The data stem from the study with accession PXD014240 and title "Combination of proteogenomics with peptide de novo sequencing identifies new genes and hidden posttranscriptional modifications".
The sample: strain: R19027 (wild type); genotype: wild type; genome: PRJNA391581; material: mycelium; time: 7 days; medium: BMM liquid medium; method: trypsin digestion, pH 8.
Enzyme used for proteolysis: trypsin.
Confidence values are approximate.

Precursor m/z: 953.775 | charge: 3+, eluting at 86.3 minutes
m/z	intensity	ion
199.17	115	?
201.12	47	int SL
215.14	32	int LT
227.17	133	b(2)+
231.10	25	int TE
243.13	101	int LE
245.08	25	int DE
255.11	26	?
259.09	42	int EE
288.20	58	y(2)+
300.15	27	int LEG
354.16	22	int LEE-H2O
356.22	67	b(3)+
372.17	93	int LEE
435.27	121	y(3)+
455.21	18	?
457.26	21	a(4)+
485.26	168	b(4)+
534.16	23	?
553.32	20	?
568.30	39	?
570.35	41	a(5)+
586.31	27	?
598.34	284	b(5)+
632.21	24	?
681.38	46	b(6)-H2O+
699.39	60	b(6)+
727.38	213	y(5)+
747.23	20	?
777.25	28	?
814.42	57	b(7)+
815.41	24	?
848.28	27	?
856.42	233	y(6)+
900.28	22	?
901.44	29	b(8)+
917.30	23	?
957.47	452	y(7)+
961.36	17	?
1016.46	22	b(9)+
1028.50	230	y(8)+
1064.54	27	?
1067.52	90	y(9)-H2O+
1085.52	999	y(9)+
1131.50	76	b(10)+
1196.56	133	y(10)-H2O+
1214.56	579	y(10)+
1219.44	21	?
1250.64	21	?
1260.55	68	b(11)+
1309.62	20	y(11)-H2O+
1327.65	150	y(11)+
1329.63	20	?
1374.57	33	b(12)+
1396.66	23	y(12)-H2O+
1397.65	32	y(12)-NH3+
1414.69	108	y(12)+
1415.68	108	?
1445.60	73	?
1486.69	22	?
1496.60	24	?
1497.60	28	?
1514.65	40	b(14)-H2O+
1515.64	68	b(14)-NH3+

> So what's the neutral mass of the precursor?
Take the m/z, subtract 1.00728, multiply what remains by 3, and you get 2858.303 Da.

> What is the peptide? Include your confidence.
ILEELTDSDDENASLEGATEEYFLR
Confidence: 0.99